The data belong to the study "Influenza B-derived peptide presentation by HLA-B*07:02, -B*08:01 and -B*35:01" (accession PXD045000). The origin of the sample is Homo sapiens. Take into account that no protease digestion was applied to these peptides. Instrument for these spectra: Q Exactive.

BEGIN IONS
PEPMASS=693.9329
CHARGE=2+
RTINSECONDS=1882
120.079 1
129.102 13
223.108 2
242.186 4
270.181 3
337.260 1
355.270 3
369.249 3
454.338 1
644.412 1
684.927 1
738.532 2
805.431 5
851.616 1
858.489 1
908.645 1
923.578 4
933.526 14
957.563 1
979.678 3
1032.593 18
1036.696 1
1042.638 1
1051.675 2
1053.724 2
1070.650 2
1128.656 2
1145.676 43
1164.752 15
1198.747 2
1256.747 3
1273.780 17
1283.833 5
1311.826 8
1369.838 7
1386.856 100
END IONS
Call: IKLVKRLGAGQFG (confidence 0.99)
Mods: none | Molecular formula: C64H111N19O15 | Error: +0.4 ppm | Explained intensity: 86% | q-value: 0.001 | Protein: Tyrosine-protein kinase Lyn (LYN, P07948) | Protein positions: 247-259 | Organism: Homo sapiens | Observed mass: 1385.851 Da
Annotation: {"y2 +FG": 223.108, "y8": 805.431, "y9 +K": 933.526, "y10 +V": 1032.593, "y11 +L": 1145.676, "y12 +K": 1273.780, "b2 +IK": 242.186, "b3 +L": 355.270, "b4 +V": 454.338, "b6 +KR": 738.532, "b7 +L": 851.616, "b8 +G": 908.645, "b9 +A": 979.678, "b10 +G": 1036.696, "b11 +Q": 1164.752, "b12 +F": 1311.826, "y11-NH3": 1128.656, "y12-NH3": 1256.747, "b3-H2O": 337.260, "a12": 1283.833, "parent-H2O++": 684.927, "parent": 1386.856, "imm F": 120.079}